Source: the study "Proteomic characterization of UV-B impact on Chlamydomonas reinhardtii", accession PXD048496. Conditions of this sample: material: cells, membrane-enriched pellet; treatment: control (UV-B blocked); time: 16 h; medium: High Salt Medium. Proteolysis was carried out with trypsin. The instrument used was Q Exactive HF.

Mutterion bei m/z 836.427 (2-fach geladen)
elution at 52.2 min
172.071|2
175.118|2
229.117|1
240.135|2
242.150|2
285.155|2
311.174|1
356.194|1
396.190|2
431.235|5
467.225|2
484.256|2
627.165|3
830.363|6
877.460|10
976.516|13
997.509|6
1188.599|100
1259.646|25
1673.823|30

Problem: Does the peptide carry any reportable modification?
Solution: Negative.

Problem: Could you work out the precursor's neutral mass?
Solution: (m/z − 1.00728) × 2 = 1670.839 Da.

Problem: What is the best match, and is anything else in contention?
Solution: GNLQAPDVAFIDNAAR
Confidence: 0.99

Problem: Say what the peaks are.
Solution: 172.071 [b2], 175.118 [y1], 229.117 [int. ID], 242.150 [int. LQ], 285.155 [b3], 356.194 [int. NLQ], 396.190 [b4-NH3], 431.235 [y4], 467.225 [b5-NH3], 484.256 [b5], 877.460 [y8], 976.516 [y9], 1188.599 [y11], 1259.646 [y12]

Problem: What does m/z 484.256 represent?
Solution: For m/z 484.256, the assignment is b5: the first 5 residues (GNLQA), charge 1+.

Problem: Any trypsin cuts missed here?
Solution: Count: 0.

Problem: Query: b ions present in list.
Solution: b2, b3 and b5.

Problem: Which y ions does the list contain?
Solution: y1, y4, y8, y9, y11 and y12.